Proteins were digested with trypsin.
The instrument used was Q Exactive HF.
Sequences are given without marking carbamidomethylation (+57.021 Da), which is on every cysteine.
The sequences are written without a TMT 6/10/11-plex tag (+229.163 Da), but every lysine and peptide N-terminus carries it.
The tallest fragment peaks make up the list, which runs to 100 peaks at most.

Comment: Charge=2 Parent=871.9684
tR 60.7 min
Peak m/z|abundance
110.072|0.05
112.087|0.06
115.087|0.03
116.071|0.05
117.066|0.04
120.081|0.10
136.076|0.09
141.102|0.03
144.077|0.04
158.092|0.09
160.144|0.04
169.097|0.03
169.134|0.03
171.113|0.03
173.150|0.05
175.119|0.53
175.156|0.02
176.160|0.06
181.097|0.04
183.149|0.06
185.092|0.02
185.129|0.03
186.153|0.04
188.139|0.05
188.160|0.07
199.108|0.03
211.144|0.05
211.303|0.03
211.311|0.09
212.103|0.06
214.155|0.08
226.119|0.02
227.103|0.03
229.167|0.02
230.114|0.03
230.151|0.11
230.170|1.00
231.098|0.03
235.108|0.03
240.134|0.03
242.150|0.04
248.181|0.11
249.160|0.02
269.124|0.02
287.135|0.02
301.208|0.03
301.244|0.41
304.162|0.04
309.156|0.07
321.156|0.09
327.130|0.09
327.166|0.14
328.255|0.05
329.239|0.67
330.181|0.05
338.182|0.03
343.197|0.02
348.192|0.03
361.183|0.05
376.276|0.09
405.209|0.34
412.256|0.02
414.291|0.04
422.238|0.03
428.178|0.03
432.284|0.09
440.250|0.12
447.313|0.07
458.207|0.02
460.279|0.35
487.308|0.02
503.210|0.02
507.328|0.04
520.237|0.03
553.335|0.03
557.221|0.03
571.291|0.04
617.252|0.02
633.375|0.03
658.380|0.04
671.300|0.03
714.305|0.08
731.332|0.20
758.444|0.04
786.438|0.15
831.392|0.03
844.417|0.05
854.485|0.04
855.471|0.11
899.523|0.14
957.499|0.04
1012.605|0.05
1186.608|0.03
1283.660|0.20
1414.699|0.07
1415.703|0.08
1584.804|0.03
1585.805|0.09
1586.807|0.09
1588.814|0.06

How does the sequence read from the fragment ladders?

The precursor at m/z 871.9684, charge 2+, has a neutral mass of 1741.922 Da.

Start at 19.018 (water plus a proton) and follow the y series from the C-terminus:
y1 175.119: +156.101 = R
y2 304.162: +129.043 = E
y3 405.209: +101.047 = T
y4 520.237: +115.028 = D
y6 731.332: +211.095 = a gap, perhaps N + P
y7 844.417: +113.085 = L/I
y8 957.499: +113.082 = L/I
y10 1186.608: +229.109 = a gap, perhaps Q + T
y11 1283.660: +97.052 = P
y12 1414.699: +131.039 = M
Delta mass, final y ion to intact peptide (MH+): 328.23 = V with the terminal +229.16

Take a proton (1.007) as the start and read the b series from the N-terminus:
b1 329.239: +328.232 = V with the terminal +229.16
b2 460.279: +131.040 = M
b4 658.380: +198.101 = a gap, perhaps P + T
b5 786.438: +128.058 = Q
b6 899.523: +113.085 = L/I
b7 1012.605: +113.082 = L/I

The complement of y 1186.608 lies 101.05 from b 658.380: T

Putting the steps together: VMPTQLL[211.095 Da]DTER. This is not a full sequence. L is written for L/I.

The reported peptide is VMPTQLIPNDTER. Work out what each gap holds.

PN weighs 211.096, for the gap of 211.095.
Calculated mass 1741.924 Da; observed 1741.922 Da.

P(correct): 99%
Ion assignments:
112.087	imm. R-17
158.092	y(1)-17
171.113	int. PT-28
175.119	y(1)
181.097	int. PT-18
183.149	int. IP-28
199.108	int. PT
211.144	int. IP
212.103	int. PN
214.155	int. QL-28
230.114	int. TQ
230.170	whole tag
231.098	int. TE
242.150	int. QL
287.135	y(2)-17
301.244	a(1)
304.162	y(2)
309.156	int. PTQ-18
327.130	int. PND
327.166	int. PTQ
329.239	b(1)
343.197	int. TQL
405.209	y(3)
428.178	int. PNDT
432.284	a(2)
440.250	int. PTQL
458.207	int. MPTQ
460.279	b(2)
503.210	y(4)-17
520.237	y(4)
553.335	int. PTQLI
557.221	int. PNDTE
617.252	y(5)-17
658.380	b(4)
714.305	y(6)-17
731.332	y(6)
758.444	a(5)
786.438	b(5)
844.417	y(7)
899.523	b(6)
957.499	y(8)
1012.605	b(7)
1186.608	y(10)
1283.660	y(11)
1414.699	y(12)
1415.703	y(12)+i